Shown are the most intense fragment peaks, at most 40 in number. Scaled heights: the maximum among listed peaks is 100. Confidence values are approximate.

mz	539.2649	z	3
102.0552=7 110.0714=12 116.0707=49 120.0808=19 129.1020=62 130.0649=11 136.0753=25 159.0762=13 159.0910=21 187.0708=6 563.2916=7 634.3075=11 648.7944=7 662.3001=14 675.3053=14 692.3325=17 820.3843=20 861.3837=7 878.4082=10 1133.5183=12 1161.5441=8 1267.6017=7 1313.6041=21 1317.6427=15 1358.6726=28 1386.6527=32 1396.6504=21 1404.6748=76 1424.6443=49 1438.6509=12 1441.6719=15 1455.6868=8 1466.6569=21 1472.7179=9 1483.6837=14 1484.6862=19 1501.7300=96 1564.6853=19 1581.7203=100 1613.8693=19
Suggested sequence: NPSRPWWERYQP, probability 99%
Calculated monoisotopic mass: 1614.7692 Da; Matched intensity: 45%; Backbone bonds with an ion: 8 of 11; Precursor neutral mass: 1614.773 Da; Order taken from the database: P5-W6, R9-Q11
Assignments: 116.0707 y1, 563.2916 y4, 692.3325 y5, 878.4082 y6, 1161.5441 y8, 1317.6427 y9, 1404.6748 y10, 1501.7300 y11, 675.3053 y5-NH3, 861.3837 y6-NH3, 1386.6527 y10-H2O, 1483.6837 b11-NH3, 102.0552 imm E, 136.0753 imm Y, 159.0910 imm W, 1484.6862 b11-NH3 13C

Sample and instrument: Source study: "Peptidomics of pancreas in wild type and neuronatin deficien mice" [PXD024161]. Sample: Mus musculus. Sample preparation did not include digestion with a protease. What were the spectra measured on? Q Exactive.